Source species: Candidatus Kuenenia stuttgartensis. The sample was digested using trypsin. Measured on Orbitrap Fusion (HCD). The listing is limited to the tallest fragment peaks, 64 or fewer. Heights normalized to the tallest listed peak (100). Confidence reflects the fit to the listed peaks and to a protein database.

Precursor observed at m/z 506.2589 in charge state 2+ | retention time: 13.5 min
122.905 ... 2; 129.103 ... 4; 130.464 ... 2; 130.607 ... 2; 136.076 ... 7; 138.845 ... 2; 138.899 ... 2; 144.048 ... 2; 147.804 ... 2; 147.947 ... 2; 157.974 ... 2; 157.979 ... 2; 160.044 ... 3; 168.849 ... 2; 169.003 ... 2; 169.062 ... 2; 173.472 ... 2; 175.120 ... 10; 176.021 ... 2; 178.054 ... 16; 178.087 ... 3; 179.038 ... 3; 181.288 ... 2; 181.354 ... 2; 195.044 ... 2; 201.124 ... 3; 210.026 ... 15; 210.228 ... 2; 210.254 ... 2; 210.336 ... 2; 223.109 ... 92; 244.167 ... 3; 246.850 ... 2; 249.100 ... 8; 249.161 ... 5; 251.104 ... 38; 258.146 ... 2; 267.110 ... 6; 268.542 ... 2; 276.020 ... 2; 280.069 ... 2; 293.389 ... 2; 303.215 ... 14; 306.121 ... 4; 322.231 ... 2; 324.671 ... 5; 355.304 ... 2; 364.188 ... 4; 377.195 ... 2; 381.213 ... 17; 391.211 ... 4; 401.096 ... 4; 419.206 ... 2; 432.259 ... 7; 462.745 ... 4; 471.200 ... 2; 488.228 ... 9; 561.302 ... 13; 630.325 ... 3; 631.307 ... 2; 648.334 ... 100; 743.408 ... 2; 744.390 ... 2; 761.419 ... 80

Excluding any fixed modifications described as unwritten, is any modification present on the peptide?
Modifications to report: none.

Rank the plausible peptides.
SYISEEKR
How sure: 99%

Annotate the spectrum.
y1 (175.12), y2 (303.22), y3 (432.26), y4 (561.30), y5 (648.33), y5(2+) (324.67), y6 (761.42), y6(2+) (381.21), y7(2+) (462.75), b2 (251.10), b3 (364.19), b7(2+) (419.21), y5-H2O (630.33), y5-NH3 (631.31), y6-H2O (743.41), y6-NH3 (744.39), a2 (223.11), int IS (201.12), int EK (258.15), imm Y (136.08)

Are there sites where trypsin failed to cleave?
No cut occurred after K7, so the count is 1.

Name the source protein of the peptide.
DNA-directed RNA polymerase subunit beta (rpoB, Q1Q128, Kuenenia stuttgartiensis), residues 859 to 866.